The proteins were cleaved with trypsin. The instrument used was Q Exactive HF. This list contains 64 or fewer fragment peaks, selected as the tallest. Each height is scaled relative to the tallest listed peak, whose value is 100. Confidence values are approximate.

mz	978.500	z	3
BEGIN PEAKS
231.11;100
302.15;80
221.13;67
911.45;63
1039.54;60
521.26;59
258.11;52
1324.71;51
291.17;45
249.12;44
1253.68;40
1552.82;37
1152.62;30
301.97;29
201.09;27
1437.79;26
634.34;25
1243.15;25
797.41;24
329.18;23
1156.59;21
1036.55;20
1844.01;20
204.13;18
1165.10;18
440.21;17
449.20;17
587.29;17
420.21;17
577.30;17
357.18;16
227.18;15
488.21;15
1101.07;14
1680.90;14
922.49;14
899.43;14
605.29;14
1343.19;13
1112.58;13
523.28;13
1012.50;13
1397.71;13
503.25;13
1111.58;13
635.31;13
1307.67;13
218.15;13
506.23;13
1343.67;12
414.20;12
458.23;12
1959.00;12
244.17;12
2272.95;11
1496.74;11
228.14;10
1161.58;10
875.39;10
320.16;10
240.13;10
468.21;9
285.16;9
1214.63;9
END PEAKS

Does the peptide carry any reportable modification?
No modifications to list.

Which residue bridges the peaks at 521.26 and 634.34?
The difference is 113.08, which corresponds to leucine or isoleucine (L/I), residue mass 113.08.

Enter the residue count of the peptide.
26 residues in total.

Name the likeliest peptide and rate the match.
FTAEGVQEIDYKDIATLKNYITESGK, probability 99%

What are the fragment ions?
231.11 = b2-H2O; 302.15 = b3-H2O; 221.13 = a2; 911.45 = y8; 1039.54 = y9; 521.26 = y5; 258.11 = int. QE; 1324.71 = y12; 291.17 = y3; 249.12 = b2; 1253.68 = y11; 1552.82 = y14; 1152.62 = y10; 201.09 = int. AE; 1437.79 = y13; 634.34 = y6; 1243.15 = y22++; 797.41 = y7; 1156.59 = y20-NH3++; 1036.55 = y18++; 204.13 = y2; 1165.10 = y20++; 449.20 = b4; 587.29 = b6-H2O; 420.21 = y4; 577.30 = a6; 357.18 = int. VQE; 488.21 = b5-H2O; 1101.07 = y19++; 1680.90 = y15; 922.49 = y16++; 605.29 = b6; 1343.19 = y24++; 503.25 = y5-H2O; 1307.67 = y23++; 506.23 = b5; 414.20 = int. EGVQ; 1959.00 = y17; 228.14 = int. VQ; 320.16 = b3; 285.16 = int. GVQ; 1214.63 = y21++

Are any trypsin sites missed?
Missed sites: 2, after K12 and K18.

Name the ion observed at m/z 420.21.
The identity of the m/z 420.21 peak is y4: the last 4 residues (ESGK), charge 1+.

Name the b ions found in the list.
b2, b3, b4, b5 and b6.

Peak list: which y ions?
y2, y3, y4, y5, y6, y7, y8, y9, y10, y11, y12, y13, y14, y15, y16, y17, y18, y19, y20, y21, y22, y23 and y24.